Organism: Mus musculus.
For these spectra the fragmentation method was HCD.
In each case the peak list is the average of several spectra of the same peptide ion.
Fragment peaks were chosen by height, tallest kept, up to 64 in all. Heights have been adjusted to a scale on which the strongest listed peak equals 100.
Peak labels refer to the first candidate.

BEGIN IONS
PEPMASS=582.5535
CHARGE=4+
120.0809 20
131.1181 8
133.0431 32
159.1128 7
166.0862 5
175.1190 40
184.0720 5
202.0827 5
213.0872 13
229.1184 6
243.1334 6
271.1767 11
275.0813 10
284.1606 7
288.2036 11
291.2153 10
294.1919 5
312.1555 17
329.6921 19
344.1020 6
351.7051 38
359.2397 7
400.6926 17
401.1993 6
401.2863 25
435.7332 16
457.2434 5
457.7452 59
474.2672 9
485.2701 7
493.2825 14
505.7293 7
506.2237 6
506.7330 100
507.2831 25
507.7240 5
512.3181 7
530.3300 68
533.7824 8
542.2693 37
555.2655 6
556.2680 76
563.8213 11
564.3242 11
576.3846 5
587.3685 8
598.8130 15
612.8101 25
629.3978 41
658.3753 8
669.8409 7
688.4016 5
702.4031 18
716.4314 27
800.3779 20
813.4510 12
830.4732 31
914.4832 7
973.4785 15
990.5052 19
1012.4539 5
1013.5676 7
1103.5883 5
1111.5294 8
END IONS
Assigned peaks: 175.1190: y_1 +R | 288.2036: y_2 +I | 401.2863: y_3 +L | 530.3300: y_4 +E | 629.3978: y_5 +V | 716.4314: y_6 +S | 830.4732: y_7 +N | 990.5052: y_8 +C[Carbamidomethyl] | 1103.5883: y_9 +L | 658.3753: y_11^2+ +VI | 800.3779: b_4 | 400.6926: b_4^2+ | 1012.4539: b_6 +PD | 506.7330: b_6^2+ | 1111.5294: b_7 +V | 556.2680: b_7^2+ | 612.8101: b_8^2+ +I | 271.1767: y_2-NH3 | 512.3181: y_4-H2O | 813.4510: y_7-NH3 | 973.4785: y_8-NH3 | 294.1919: b_3-H3PO4^2+ | 702.4031: b_4-H3PO4 | 351.7051: b_4-H3PO4^2+ | 914.4832: b_6-H3PO4 | 457.7452: b_6-H3PO4^2+ | 507.2831: b_7-H3PO4^2+ | 563.8213: b_8-H3PO4^2+ | 184.0720: internal NS-H2O | 202.0827: internal NS | 213.0872: internal DP | 229.1184: internal VE | 243.1334: internal EL | 275.0813: internal C[Carbamidomethyl]N | 312.1555: internal PDV | 133.0431: immonium C(cam) | 401.1993: b_4^2+ 13C | 564.3242: b_8-H3PO4^2+ 13C
Assignment: [iTRAQ4plex]-K[iTRAQ4plex]TS[Phospho]DPDVILC[Carbamidomethyl]NSVELIR
Match confidence: possible, 50%
Runners-up: [iTRAQ4plex]-K[iTRAQ4plex]T[Phospho]SDPDVILC[Carbamidomethyl]NSVELIR - possible, 45%
The fragments leave the site open.
From protein: Probable RNA polymerase II nuclear localization protein SLC7A6OS (Slc7a6os, Q7TPE5); Position in protein: 154-170